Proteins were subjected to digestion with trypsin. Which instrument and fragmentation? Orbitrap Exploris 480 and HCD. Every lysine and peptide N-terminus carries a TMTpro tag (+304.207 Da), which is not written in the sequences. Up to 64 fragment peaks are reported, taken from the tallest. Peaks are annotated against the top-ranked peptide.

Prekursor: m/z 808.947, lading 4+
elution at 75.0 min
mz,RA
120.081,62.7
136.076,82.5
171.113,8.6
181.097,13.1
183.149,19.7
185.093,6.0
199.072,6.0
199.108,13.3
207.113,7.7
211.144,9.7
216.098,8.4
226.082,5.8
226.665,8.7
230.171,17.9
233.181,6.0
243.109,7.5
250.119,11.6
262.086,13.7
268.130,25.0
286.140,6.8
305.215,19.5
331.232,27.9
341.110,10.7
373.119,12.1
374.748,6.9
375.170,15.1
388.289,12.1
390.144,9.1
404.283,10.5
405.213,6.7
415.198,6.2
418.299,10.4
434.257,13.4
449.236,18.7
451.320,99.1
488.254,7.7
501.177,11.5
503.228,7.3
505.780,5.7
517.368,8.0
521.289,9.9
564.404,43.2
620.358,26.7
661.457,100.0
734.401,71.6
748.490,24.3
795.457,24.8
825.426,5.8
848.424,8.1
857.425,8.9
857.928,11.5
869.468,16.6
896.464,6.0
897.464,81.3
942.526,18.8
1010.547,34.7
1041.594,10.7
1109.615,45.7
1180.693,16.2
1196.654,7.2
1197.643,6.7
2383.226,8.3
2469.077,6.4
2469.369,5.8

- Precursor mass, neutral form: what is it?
  3231.759 Da [(m/z − 1.00728) × 4].

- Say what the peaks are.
  451.320 -> y1+ +K | 564.404 -> y2+ +L | 661.457 -> y3+ +P | 331.232 -> y3++ | 748.490 -> y4+ +S | 374.748 -> y4++ | 1180.693 -> y8+ | 434.257 -> b1+ +E | 521.289 -> b2+ +S | 620.358 -> b3+ +V | 734.401 -> b4+ +N | 897.464 -> b5+ +Y | 1010.547 -> b6+ +L | 1109.615 -> b7+ +V | 1196.654 -> b8+ +S | 869.468 -> a5+ | 171.113 -> internal PT-CO | 181.097 -> internal PT-H2O | 183.149 -> internal IP-CO | 185.093 -> internal SP | 199.108 -> internal PT | 211.144 -> internal IP | 216.098 -> internal SQ | 243.109 -> internal QN | 262.086 -> internal NM(+15.99) | 268.130 -> internal PTS-H2O | 286.140 -> internal PTS | 375.170 -> internal NM(+15.99)L | 390.144 -> internal QNM(+15.99) | 488.254 -> internal NM(+15.99)LL | 503.228 -> internal QNM(+15.99)L | 120.081 -> imm. F | 136.076 -> imm. Y | 305.215 -> whole tag

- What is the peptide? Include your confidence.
  ESVNYLVSQQNM(+15.99)LLIPTSFSPLK [99%]

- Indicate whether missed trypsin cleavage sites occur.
  No site was missed.